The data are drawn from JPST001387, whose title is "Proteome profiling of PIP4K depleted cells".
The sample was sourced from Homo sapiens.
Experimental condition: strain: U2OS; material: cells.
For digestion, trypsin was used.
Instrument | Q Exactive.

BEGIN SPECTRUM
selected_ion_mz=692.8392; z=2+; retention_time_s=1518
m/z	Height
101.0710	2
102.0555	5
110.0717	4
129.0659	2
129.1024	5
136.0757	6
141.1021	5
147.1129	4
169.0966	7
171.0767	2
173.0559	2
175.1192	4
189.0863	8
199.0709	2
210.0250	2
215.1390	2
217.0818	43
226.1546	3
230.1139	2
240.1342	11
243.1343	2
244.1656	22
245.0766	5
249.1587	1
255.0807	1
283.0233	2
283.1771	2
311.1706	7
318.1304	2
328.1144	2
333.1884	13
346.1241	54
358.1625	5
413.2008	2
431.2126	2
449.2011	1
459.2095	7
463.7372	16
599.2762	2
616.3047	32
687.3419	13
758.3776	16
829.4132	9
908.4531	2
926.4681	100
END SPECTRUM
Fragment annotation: nothing assigned
Candidate: unknown